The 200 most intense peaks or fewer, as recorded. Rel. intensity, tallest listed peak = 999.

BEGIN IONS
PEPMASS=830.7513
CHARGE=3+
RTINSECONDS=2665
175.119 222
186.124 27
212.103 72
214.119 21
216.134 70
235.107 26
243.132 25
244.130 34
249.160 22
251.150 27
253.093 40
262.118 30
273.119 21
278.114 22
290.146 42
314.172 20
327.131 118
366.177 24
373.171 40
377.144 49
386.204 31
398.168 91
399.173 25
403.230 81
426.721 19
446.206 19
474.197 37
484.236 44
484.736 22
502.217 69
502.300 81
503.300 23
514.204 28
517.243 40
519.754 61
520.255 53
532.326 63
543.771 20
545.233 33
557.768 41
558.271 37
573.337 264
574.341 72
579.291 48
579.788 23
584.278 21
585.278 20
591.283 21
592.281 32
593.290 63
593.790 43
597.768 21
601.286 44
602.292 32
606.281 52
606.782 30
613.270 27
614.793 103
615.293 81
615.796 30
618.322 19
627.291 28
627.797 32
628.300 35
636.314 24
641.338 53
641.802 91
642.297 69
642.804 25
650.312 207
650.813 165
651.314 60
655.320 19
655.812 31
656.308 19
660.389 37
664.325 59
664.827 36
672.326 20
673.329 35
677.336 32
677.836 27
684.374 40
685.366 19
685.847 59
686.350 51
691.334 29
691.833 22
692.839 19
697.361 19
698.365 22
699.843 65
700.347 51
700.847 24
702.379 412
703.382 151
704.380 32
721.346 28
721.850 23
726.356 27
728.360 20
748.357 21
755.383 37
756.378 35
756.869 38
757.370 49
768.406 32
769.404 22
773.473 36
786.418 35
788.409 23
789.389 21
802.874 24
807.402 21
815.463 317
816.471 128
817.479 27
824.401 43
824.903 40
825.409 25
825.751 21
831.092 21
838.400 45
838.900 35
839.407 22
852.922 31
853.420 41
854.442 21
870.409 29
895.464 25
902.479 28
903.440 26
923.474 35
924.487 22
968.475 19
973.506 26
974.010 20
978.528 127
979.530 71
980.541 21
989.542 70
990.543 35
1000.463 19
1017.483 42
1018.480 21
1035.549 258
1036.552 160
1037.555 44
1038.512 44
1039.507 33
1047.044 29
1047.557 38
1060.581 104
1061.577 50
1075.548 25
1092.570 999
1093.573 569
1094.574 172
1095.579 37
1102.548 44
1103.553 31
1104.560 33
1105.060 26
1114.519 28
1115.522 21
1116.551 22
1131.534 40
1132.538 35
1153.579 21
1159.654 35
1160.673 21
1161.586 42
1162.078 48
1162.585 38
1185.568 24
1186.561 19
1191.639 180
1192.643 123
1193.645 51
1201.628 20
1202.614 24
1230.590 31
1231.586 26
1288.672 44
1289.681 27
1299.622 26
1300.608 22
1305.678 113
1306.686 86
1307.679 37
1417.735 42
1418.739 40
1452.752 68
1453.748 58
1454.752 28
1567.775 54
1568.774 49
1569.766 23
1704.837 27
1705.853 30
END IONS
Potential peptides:
1. APNDFKLHDFNVGGYIEAVLDR 99%
Chemical formula: C113H168N30O34 | Monoisotopic mass: 2489.2339 Da | Precursor error: -0.7 ppm | Bond coverage: 20 of 21
Peaks accounted for:
m/z 175.119: y1
m/z 186.124: NV-CO internal
m/z 212.103: PN internal
m/z 214.119: NV internal
m/z 251.150: LH internal
m/z 253.093: HD internal
m/z 262.118: FN internal
m/z 273.119: y2-NH3
m/z 278.114: GGY internal
m/z 290.146: y2
m/z 314.172: IEA internal
m/z 327.131: PND internal
m/z 366.177: LHD internal
m/z 377.144: NDF internal
m/z 386.204: y3-NH3
m/z 398.168: b4
m/z 399.173: b4 iso1
m/z 403.230: y3
m/z 474.197: PNDF internal
m/z 502.300: y4
m/z 503.300: y4 iso1
m/z 514.204: HDFN internal
m/z 517.243: a5
m/z 519.754: b9 2+
m/z 520.255: b9 2+ iso1
m/z 545.233: b5
m/z 573.337: y5
m/z 574.341: y5 iso1
m/z 584.278: b10-H2O 2+
m/z 593.290: b10 2+
m/z 593.790: b10 2+ iso1
m/z 602.292: PNDFK internal
m/z 641.802: b11-NH3 2+
m/z 650.312: b11 2+
m/z 650.813: b11 2+ iso1
m/z 651.314: b11 2+ iso2
m/z 655.320: b6-H2O
m/z 673.329: b6
m/z 684.374: y6-H2O
m/z 691.334: b12-NH3 2+
m/z 691.833: b12-NH3 2+ iso1
m/z 699.843: b12 2+
m/z 700.347: b12 2+ iso1
m/z 700.847: b12 2+ iso2
m/z 702.379: y6
m/z 703.382: y6 iso1
m/z 704.380: y6 iso2
m/z 728.360: b13 2+
m/z 748.357: b14-NH3 2+
m/z 756.869: b14 2+
m/z 757.370: b14 2+ iso1
m/z 768.406: b7-H2O
m/z 769.404: b7-H2O iso1
m/z 786.418: b7
m/z 815.463: y7
m/z 816.471: y7 iso1
m/z 817.479: y7 iso2
m/z 838.400: b15 2+
m/z 838.900: b15 2+ iso1
m/z 839.407: b15 2+ iso2
m/z 852.922: y15 2+
m/z 853.420: y15 2+ iso1
m/z 923.474: b8
m/z 973.506: y17 2+
m/z 974.010: y17 2+ iso1
m/z 978.528: y8
m/z 979.530: y8 iso1
m/z 980.541: y8 iso2
m/z 1035.549: y9
m/z 1036.552: y9 iso1
m/z 1037.555: y9 iso2
m/z 1038.512: b9
m/z 1039.507: b9 iso1
m/z 1047.044: y18 2+
m/z 1075.548: y10-NH3
m/z 1092.570: y10
m/z 1093.573: y10 iso1
m/z 1094.574: y10 iso2
m/z 1095.579: y10 iso3
m/z 1104.560: y19 2+
m/z 1105.060: y19 2+ iso1
m/z 1161.586: y20 2+
m/z 1162.078: y20 2+ iso1
m/z 1162.585: y20 2+ iso2
m/z 1185.568: b10
m/z 1186.561: b10 iso1
m/z 1191.639: y11
m/z 1192.643: y11 iso1
m/z 1193.645: y11 iso2
m/z 1299.622: b11
m/z 1305.678: y12
m/z 1306.686: y12 iso1
m/z 1307.679: y12 iso2
m/z 1452.752: y13
m/z 1453.748: y13 iso1
m/z 1454.752: y13 iso2
m/z 1567.775: y14
m/z 1568.774: y14 iso1
m/z 1569.766: y14 iso2
m/z 1704.837: y15
m/z 1705.853: y15 iso1

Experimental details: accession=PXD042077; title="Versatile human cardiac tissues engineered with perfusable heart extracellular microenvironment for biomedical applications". The biological source of the sample is Sus scrofa domesticus. Sample conditions: material: decellularized heart extracellular matrix hydrogel. The proteins were cleaved with trypsin. Instrument: Q Exactive HF, HCD.